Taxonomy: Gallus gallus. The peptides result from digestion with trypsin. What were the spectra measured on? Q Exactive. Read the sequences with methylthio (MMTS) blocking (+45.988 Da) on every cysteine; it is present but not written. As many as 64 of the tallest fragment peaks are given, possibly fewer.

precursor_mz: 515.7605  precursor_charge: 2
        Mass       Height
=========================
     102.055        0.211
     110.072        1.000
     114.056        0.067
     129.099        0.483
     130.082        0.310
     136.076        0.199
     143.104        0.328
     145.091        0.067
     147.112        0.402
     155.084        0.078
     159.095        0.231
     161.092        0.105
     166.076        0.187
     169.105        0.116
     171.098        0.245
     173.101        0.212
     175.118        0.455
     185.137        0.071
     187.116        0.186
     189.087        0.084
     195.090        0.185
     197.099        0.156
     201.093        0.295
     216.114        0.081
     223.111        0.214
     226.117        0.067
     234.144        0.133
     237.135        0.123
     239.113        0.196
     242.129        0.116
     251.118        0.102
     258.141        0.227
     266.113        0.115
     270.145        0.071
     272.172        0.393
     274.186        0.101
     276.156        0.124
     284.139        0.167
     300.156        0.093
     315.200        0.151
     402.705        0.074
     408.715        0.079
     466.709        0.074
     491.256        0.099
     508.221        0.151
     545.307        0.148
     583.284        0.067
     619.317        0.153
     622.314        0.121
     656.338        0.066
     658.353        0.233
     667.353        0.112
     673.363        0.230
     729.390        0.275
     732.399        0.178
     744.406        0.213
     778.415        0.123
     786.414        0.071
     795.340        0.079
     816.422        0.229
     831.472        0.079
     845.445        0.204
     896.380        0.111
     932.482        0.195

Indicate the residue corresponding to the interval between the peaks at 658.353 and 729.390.
The gap amounts to 71.037; the matching residue is alanine (A) at residue mass 71.037.

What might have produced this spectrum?
1) (+42.01)-ATSASSHLSK, probability 99%

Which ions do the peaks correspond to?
[(147.11, "y1"), (234.14, "y2"), (658.35, "y6"), (729.39, "y7"), (816.42, "y8"), (408.72, "y8++"), (114.06, "b1"), (110.07, "immonium H")]
Probable second peptide in the scan: VSTAQEIQR/2 at m/z 516.28, with y1 175.12, y4 545.31, y5 673.36, y6 744.41, y7 845.45, y8 932.48